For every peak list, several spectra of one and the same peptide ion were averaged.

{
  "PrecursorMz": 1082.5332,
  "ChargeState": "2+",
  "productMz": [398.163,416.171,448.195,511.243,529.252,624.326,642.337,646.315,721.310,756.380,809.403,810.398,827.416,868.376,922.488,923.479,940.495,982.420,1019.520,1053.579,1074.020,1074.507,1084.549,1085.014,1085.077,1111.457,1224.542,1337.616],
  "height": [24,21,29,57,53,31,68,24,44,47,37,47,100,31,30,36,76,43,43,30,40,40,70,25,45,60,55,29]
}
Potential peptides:
- EAQSLLNAIIENFC[Carbamidomethyl]IDDAK (99%)
Modifications: carbamidomethylation on C14
Elemental formula: C93H150N24O33S
Bonds covered: 11 of 18
Order not shown by the fragments: E1-S4, C14-I15, D16-K19
Matched peaks: 448.20 -> y4; 721.31 -> y6; 868.38 -> y7; 982.42 -> y8; 1111.46 -> y9; 1224.54 -> y10; 1337.62 -> y11; 416.17 -> b4; 529.25 -> b5; 642.34 -> b6; 756.38 -> b7; 827.42 -> b8; 940.50 -> b9; 1053.58 -> b10; 398.16 -> b4-H2O; 511.24 -> b5-H2O; 624.33 -> b6-H2O; 809.40 -> b8-H2O; 810.40 -> b8-NH3; 922.49 -> b9-H2O; 923.48 -> b9-NH3; 1074.02 -> precursor-NH3 2+; 1074.51 -> precursor-NH3 2+ 13C

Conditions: The sample originates from Zea mays. MS2 fragmentation method: CID.